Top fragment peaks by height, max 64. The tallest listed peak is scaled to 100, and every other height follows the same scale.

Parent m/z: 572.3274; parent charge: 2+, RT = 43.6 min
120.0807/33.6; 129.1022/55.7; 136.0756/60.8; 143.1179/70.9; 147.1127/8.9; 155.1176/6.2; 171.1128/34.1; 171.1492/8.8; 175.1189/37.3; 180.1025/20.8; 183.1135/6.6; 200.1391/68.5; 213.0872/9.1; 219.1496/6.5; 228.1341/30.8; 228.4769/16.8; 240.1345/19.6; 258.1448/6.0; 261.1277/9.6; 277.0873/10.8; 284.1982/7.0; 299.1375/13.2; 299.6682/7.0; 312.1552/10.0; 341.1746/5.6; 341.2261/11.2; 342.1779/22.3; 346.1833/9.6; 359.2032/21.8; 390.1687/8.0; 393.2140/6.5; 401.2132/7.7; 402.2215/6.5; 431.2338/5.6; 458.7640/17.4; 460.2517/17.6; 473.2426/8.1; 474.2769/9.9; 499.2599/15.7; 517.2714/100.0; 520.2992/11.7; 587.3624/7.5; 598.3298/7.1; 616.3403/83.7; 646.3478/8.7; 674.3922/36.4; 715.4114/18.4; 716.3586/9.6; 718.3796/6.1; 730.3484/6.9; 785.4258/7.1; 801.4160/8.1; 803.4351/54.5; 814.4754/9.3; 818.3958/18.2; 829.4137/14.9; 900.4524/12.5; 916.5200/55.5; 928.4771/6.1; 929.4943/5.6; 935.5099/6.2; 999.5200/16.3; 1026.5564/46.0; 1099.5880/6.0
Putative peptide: NLLESLKGNR
Certainty: 0.99
Modifications: none; Molecular formula: C48H86N16O16; Mass error: -0.5 ppm; Matched intensity: 27%; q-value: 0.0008; Species: Homo sapiens
Matched peaks:
ion	m/z
y1	175.1189
y3	346.1833
y4	474.2769
y5	587.3624
y6	674.3922
y7	803.4351
y7++	402.2215
y8	916.5200
y8++	458.7640
b2	228.1341
y7-H2O	785.4258
y7-H2O++	393.2140
a2	200.1391
Probable co-eluting peptide: AVLM[+15.9949]EKPDVVVGTPSR/3 at m/z 571.98, with b2 171.1128, b3 284.1982, y3 359.2032, b4 431.2338, y4 460.2517, y5 517.2714, y6 616.3403, y7 715.4114, y8 814.4754, b8 900.4524, b9 999.5200, y10 1026.5564

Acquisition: Derived from Homo sapiens. Proteolysis was carried out with trypsin. MS2 spectra: HCD, acquired on Orbitrap Exploris 480.